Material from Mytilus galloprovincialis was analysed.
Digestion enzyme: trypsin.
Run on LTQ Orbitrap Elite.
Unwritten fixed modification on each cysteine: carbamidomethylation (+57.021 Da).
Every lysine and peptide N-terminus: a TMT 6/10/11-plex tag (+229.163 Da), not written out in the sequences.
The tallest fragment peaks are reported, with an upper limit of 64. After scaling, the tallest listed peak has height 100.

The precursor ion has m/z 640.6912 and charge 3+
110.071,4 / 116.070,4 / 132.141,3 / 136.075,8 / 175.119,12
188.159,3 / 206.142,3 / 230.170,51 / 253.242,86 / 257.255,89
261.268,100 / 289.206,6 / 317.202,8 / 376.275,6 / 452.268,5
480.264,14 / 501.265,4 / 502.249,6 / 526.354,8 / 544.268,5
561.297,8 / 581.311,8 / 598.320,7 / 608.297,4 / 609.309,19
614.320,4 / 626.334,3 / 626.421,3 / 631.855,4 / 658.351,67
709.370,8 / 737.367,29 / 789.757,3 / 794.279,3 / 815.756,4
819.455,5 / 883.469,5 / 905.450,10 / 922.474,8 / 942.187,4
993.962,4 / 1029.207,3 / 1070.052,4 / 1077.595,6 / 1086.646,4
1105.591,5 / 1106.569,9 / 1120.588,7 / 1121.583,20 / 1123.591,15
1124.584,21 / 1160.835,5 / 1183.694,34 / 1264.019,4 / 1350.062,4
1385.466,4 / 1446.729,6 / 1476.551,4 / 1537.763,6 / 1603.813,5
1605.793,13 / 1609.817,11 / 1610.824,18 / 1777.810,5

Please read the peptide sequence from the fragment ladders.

The precursor is at m/z 640.6912, its charge is 3+, and its neutral mass is 1919.052 Da.

With water plus a proton (19.018) as the starting point, the y ladder from the C-terminus reads:
y1 175.119: +156.101 = R
y(n) 561.297: +386.178 = a gap of unknown composition
y(n) 658.351: +97.054 = P
y(n) 1086.646: +428.295 = a gap (could be A + K(+229.16), in either order)
y(n) 1183.694: +97.048 = P
What remains between the final y ion and the whole peptide (MH+)? 736.37 = a gap of unknown composition

The b ladder begins at 1.007 (a proton) and is read from the N-terminus:
b1 317.202: +316.195 = S with the terminal +229.16
b2 480.264: +163.062 = Y
b3 609.309: +129.045 = E
b4 737.367: +128.058 = Q
b6 905.450: +168.083 = a gap (could be A + P, in either order)

Given the precursor mass, the b ion at 905.450 and the y ion at 1086.646 break bonds that are 71.03 apart: A
Given the precursor mass, the b ion at 905.450 and the y ion at 658.351 break bonds that are 357.27 apart: K(+229.16)

These steps get as far as SYEQPAKP(386.178 Da)R, leaving the gaps open.

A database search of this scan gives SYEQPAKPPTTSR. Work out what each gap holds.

Gap 386.178 -> PTTS (386.180)
Its calculated mass is 1919.052 Da, and the precursor gives 1919.052.

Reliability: confident, 99%
Peak identities: 136.075 (immonium Y), 175.119 (y1), 230.170 (cleaved tag), 289.206 (a1), 317.202 (b1), 452.268 (a2), 480.264 (b2), 526.354 (internal-PAK), 544.268 (y5-NH3), 561.297 (y5), 581.311 (a3), 609.309 (b3), 631.855 (b7 2+), 658.351 (y6), 709.370 (a4), 737.367 (b4), 905.450 (b6), 1086.646 (y8), 1183.694 (y9)